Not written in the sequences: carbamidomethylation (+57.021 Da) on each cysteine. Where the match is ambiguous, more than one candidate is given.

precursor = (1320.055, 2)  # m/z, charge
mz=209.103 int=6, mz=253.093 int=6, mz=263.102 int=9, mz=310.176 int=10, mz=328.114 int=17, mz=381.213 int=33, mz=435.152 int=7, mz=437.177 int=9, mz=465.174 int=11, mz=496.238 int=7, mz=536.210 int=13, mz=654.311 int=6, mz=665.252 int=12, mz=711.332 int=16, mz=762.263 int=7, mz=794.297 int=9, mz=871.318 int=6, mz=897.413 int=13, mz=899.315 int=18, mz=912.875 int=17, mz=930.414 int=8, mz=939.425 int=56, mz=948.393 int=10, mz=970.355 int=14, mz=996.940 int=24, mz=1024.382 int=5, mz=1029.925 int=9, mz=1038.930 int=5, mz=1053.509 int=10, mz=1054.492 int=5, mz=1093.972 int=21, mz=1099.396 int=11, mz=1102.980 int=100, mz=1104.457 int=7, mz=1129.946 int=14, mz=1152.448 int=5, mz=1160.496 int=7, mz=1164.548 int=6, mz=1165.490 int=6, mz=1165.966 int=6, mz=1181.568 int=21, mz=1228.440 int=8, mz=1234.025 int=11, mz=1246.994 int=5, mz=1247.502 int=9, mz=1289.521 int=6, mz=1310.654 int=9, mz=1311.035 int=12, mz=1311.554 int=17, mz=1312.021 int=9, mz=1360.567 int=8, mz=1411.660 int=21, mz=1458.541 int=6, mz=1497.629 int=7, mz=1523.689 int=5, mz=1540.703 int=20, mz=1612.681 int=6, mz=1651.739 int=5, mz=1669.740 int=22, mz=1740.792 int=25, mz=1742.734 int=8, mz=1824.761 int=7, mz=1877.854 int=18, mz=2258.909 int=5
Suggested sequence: GDFDPDDHAEETEQRWGGTDAYK
Match confidence: 99%
Modifications: none
Calculated mass: 2638.0844 Da
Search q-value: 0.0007
Neutral mass: 2638.095 Da
Termini: one end was not made by the enzyme
Order not fixed by the main ion series: G1-D2, P5-D6, G18-T19
Fragment ions: int. HA at 209.103 | int. DH at 253.093 | int. DF at 263.102 | y2 at 310.176 | int. DPD at 328.114 | y3 at 381.213 | b4 at 435.152 | int. PDDH at 465.174 | y4 at 496.238 | int. PDDHA at 536.210 | y6 at 654.311 | b12²⁺ at 665.252 | y7 at 711.332 | b7 at 762.263 | a8 at 871.318 | y8 at 897.413 | b8 at 899.315 | y16-H2O²⁺ at 930.414 | y16²⁺ at 939.425 | b9 at 970.355 | y17²⁺ at 996.940 | y9 at 1053.509 | y19-H2O²⁺ at 1093.972 | b10 at 1099.396 | y19²⁺ at 1102.980 | b20²⁺ at 1129.946 | y20²⁺ at 1160.496 | y10-NH3 at 1164.548 | y10 at 1181.568 | b11 at 1228.440 | y21²⁺ at 1234.025 | b22²⁺ at 1246.994 | b22²⁺ 13C at 1247.502 | parent-H2O²⁺ at 1311.035 | parent-NH3²⁺ at 1311.554 | y12 at 1411.660 | b13 at 1458.541 | y13-NH3 at 1523.689 | y13 at 1540.703 | y14-H2O at 1651.739 | y14 at 1669.740 | y15 at 1740.792 | y16 at 1877.854 | b20 at 2258.909

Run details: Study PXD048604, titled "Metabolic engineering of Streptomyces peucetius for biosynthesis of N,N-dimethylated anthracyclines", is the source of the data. Taxonomy: Streptomyces peucetius subsp. caesius. The protein sample was treated with trypsin for digestion. These are HCD spectra acquired on Q Exactive HF.